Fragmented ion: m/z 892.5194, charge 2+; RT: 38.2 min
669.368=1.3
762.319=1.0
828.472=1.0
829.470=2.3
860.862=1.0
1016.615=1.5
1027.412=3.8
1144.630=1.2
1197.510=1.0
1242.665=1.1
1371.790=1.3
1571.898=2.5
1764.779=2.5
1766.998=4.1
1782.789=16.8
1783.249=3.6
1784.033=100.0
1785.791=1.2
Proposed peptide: VLTVINQTQKENLRK
Est. probability: 0.60
Alternative assignments: something else (0.40)
Identified fragments:
669.368=1.3 "?"
762.319=1.0 "?"
828.472=1.0 "?"
829.470=2.3 "?"
860.862=1.0 "?"
1016.615=1.5 "?"
1027.412=3.8 "?"
1144.630=1.2 "y_9"
1197.510=1.0 "?"
1242.665=1.1 "?"
1371.790=1.3 "y_11"
1571.898=2.5 "y_13"
1764.779=2.5 "?"
1766.998=4.1 "?"
1782.789=16.8 "?"
1783.249=3.6 "?"
1784.033=100.0 "precursor"
1785.791=1.2 "?"

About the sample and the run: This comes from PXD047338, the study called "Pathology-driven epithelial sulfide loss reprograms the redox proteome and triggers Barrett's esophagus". Species of origin: Homo sapiens. Conditions of this sample: material: esophageal biopsy. The sample was digested using trypsin. Tandem mass spectra were obtained on timsTOF Pro 2.